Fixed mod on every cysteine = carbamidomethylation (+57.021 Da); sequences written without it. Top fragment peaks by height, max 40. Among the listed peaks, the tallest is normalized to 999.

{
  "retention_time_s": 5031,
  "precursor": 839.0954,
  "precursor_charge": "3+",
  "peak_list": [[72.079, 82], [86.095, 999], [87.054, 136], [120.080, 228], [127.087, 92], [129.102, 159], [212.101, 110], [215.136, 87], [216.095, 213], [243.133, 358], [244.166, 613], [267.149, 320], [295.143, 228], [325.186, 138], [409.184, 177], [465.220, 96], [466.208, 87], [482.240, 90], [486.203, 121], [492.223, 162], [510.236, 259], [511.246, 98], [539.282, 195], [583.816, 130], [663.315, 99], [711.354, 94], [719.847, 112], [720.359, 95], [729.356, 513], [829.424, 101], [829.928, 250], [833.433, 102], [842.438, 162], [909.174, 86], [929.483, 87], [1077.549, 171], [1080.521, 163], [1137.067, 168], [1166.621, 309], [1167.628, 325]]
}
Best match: IELSSTSQTEINLPFITADASGAK + a sodium ion in place of a proton (+21.982 Da) (site open)
Reliability: tentative, 40%
Measured neutral mass: 2514.264 Da
Fragment matches:
86.095,L/I immonium
87.054,N immonium
120.080,F immonium
129.102,y1-18
215.136,a2
216.095,internal ASG
243.133,b2
325.186,internal NLP
482.240,y10-17^2
539.282,y11^2
720.359,y8
833.433,y9
1077.549,y11
1080.521,y21^2
1137.067,y22^2

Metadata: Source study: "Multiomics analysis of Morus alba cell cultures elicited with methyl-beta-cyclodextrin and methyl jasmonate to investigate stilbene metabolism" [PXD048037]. The biological material was derived from Morus alba. Sample conditions: material: suspension culture cells; extract: total protein, phenol extraction, tryptic digest. Proteins were proteolysed with trypsin. The measurements used 6550 iFunnel Q-TOF LC/MS as the mass spectrometer and CID for fragmentation.